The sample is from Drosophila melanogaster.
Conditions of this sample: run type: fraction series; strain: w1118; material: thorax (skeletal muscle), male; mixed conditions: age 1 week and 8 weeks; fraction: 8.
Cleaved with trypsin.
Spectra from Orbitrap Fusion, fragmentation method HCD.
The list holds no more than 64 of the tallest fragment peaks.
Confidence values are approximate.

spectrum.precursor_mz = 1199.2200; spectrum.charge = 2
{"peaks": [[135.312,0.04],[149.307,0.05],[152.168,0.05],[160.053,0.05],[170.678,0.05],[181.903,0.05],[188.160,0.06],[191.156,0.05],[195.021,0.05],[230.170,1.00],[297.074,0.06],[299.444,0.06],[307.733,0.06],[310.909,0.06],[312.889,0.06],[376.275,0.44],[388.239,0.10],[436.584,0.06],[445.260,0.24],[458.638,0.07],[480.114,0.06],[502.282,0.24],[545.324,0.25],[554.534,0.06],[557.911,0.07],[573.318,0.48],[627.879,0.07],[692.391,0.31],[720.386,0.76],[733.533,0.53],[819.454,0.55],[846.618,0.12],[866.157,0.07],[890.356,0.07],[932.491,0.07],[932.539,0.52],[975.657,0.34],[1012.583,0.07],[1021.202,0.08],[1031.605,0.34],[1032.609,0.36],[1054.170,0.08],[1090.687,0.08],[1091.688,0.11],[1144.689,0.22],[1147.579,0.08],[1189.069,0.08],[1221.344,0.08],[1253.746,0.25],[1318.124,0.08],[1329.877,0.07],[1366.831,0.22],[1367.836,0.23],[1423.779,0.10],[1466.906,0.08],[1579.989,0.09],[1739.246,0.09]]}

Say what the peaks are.
y1 376.275
y2 733.533
y3 846.618
y4 975.657
y5 1090.687
y6 1253.746
y7 1366.831
b2 388.239
b3 445.260
b4 502.282
b5 573.318
b6 720.386
b7 819.454
b8 932.539
b9 1031.605
b10 1144.689
a5 545.324
a6 692.391
cleaved tag 230.170
b9 13C 1032.609
y7 13C 1367.836

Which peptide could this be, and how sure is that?
- [+229.1629]-GTGGAFVLVLYDEIK[+229.1629]K[+229.1629], firm